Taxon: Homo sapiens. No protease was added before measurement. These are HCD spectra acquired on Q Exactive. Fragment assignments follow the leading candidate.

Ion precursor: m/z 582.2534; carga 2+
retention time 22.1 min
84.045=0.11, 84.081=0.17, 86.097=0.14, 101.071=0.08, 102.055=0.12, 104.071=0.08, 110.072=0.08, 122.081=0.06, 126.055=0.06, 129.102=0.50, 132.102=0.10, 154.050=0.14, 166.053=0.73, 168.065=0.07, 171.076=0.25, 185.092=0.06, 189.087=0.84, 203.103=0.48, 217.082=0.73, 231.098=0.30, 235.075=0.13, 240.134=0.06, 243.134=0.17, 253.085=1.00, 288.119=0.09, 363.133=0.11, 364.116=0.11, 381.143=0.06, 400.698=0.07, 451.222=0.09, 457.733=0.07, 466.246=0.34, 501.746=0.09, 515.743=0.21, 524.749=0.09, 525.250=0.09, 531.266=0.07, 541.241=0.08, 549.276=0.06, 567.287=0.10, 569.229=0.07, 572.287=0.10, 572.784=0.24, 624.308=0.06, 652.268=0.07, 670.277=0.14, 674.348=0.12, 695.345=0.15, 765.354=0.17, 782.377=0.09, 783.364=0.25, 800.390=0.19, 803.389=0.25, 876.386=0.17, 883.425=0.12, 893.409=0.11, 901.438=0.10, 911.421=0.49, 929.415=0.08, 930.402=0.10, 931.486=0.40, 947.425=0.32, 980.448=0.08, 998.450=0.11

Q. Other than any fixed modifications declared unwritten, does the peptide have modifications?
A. Yes, as follows: oxidation on M11.

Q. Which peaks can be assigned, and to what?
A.
84.045 immonium E-H2O
86.097 immonium L/I
101.071 immonium Q
102.055 immonium E
110.072 immonium H
166.053 y1
189.087 a2
217.082 b2
235.075 y2-H2O
253.085 y2
288.119 b3
363.133 y3-H2O
364.116 y3-NH3
381.143 y3
569.229 b6
652.268 b7-H2O
670.277 b7
765.354 b8-H2O
783.364 b8
876.386 y8
883.425 a9
893.409 b9-H2O
911.421 b9
929.415 y9-H2O
930.402 y9-NH3
947.425 y9
980.448 b10-H2O
998.450 b10

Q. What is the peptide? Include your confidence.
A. SEAGSHTLQSM(+15.99) - almost certain
Looks chimeric with: TEKEREQEL/2 at m/z 581.29, with y1 132.102, b2 231.098, y5 674.348, y6 803.389, b7 901.438, y7 931.486